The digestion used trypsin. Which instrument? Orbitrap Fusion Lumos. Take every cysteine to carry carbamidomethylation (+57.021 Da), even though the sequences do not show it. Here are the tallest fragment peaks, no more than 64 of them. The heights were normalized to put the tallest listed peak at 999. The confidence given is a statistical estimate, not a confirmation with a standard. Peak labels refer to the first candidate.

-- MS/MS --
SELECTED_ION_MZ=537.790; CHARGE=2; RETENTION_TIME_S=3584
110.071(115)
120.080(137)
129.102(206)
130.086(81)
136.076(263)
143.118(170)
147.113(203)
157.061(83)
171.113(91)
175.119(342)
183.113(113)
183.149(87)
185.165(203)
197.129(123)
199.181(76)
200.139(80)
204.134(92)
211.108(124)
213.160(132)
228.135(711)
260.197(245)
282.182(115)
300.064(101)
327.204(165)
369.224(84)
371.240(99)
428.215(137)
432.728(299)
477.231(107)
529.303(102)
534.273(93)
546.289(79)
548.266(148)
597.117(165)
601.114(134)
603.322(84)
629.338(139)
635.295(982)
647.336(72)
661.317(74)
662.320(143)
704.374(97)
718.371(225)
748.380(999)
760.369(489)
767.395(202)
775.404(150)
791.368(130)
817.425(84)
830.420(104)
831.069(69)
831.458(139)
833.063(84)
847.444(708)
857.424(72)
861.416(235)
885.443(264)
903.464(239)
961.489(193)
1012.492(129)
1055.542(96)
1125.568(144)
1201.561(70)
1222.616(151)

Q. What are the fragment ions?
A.
mz,ion
175.119,y1 +R
548.266,y4 +NVC
635.295,y5 +S
748.380,y6 +L
847.444,y7 +V
961.489,y8 +N
228.135,b2 +LN
327.204,b3 +V
830.420,y7-NH3
211.108,b2-NH3
200.139,a2

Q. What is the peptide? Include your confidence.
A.
#1 LNVLSNVCR | 99%

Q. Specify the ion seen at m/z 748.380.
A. m/z 748.380 is due to y6, that is, the last 6 residues (LSNVCR), charge 1+.

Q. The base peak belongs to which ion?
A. The signal at m/z 748.380 corresponds to y6, namely the last 6 residues (LSNVCR), charge 1+.

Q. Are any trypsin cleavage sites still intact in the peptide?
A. None were missed.

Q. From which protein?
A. 2-oxoglutarate dehydrogenase complex component E1 (g.37313, A0A1B6F0F5, Cuerna arida), residues 327 to 335; the same sequence is also encoded elsewhere (other genes: 1).